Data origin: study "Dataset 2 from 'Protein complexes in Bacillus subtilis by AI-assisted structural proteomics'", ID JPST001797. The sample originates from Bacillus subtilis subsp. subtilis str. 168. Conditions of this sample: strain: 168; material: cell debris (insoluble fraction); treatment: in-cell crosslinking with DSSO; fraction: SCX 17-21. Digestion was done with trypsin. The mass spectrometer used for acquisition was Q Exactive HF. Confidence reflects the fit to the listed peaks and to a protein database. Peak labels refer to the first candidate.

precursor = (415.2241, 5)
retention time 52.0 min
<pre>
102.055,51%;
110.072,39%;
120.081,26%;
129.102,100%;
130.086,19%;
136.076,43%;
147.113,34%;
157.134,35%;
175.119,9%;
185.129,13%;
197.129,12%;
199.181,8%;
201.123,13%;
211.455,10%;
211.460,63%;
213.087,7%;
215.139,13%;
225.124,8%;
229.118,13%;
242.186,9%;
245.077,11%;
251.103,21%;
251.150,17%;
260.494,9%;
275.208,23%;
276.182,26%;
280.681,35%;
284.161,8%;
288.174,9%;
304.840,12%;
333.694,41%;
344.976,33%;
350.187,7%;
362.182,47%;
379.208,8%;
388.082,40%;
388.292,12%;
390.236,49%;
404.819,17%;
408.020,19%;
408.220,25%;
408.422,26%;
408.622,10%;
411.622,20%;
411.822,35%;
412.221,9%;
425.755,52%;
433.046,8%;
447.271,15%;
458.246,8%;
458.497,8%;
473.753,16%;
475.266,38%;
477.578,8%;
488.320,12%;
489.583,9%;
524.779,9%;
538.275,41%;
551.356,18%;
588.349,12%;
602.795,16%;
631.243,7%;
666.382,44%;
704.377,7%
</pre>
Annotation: {"y1": 147.113, "y2": 275.208, "y3": 388.292, "y4": 551.356, "y4++": 276.182, "y5": 666.382, "y5++": 333.694, "y6++": 390.236, "y6+++": 260.494, "y7++": 425.755, "y12+++": 489.583, "y1-H2O": 129.102, "y1-NH3": 130.086, "b2-H2O": 225.124, "b3-H2O": 362.182, "b4-H2O": 475.266, "b5-H2O": 588.349, "b8-H2O++": 473.753, "b9-H2O++": 538.275, "b10-H2O++": 602.795, "a1": 102.055, "a2": 215.139, "parent-H2O^5": 411.622, "parent-NH3^5": 411.822, "AI-CO internal": 157.134, "AI internal": 185.129, "LD-CO internal": 201.123, "LD internal": 229.118, "LK internal": 242.186, "DE internal": 245.077, "LH internal": 251.150, "imm(H)": 110.072, "imm(Y)": 136.076}
Best candidate: ELHLLDKDEEAIDYLKK
ID confidence: firm
PTMs: none | Formula: C93H150N22O31 | Calculated monoisotopic mass: 2071.0837 Da | Matched intensity: 65%